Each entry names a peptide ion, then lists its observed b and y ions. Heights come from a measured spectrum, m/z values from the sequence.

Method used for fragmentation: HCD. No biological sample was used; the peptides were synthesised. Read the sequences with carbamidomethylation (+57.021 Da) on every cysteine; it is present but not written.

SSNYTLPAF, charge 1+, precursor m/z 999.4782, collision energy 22
334.1761	71	y3
447.2602	24	y4
452.1776	7	b4
548.3079	6	y5
553.2253	19	b5
666.3093	100	b6
763.3621	6	b7
834.3992	28	b8

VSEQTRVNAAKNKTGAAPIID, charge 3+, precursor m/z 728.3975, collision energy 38
134.0448	20	y1
187.1077	47	b2
247.1288	100	y2
316.1503	5	b3
351.1825	6	b6^2
457.2657	19	y4
457.7382	4	b8^2
493.2567	7	b9^2
528.3028	4	y5
599.3399	23	y6
649.8442	12	b12^2
701.3577	24	b6
713.8917	16	b13^2
764.4155	5	b14^2
792.9263	6	b15^2
800.4261	20	b7
828.4448	25	b16^2
863.9634	83	b17^2
912.4897	22	b18^2
914.4690	21	b8
969.0318	37	b19^2
985.5061	27	b9
1056.5432	53	b10
1184.6382	26	b11
1298.6812	13	b12
1426.7761	6	b13

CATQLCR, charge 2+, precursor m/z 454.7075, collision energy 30
175.1190	18	y1
232.0750	23	b2
333.1227	17	b3
335.1496	21	y2
448.2337	39	y3
576.2922	32	y4
677.3399	100	y5
748.3770	24	y6

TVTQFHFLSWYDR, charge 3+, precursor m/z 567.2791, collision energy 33
175.1190	33	y1
201.1234	46	b2
227.1082	2	y3^2
290.1459	7	y2
302.1711	2	b3
431.2163	1	b7^2
453.2092	20	y3
562.2696	37	y8^2
635.8038	26	y9^2
639.2885	20	y4
699.8331	4	y10^2
714.3569	2	b6
726.3206	62	y5
750.3569	100	y11^2
799.8912	6	y12^2
839.4046	53	y6
861.4254	4	b7
986.4730	73	y7
1123.5320	34	y8
1270.6003	22	y9

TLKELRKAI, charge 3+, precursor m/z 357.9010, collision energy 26
132.1019	26	y1
215.1390	10	b2
300.7132	32	y5^2
343.2340	9	b3
365.2345	9	y6^2
429.2820	100	y7^2
470.8005	17	b8^2
485.8240	30	y8^2
487.3351	9	y4
600.4191	13	y5
729.4617	27	y6

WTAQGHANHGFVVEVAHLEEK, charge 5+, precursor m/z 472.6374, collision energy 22
147.1128	1	y1
276.1554	3	y2
288.1343	1	b2
328.1741	2	y5^2
354.1618	1	b10^3
413.2269	2	y7^2
469.2302	100	b13^3
477.7482	1	y8^2
518.2820	3	y4
527.2824	7	y9^2
560.2898	3	y15^3
576.8166	7	y10^2
605.9761	1	y16^3
624.9832	4	y17^3
650.3508	1	y11^2
653.8074	1	b12^2
655.3409	2	y5
667.6694	2	y18^3
678.8615	3	y12^2
691.3484	1	y19^3
726.3781	1	y6
825.4465	1	y7
954.4891	1	y8
1053.5575	1	y9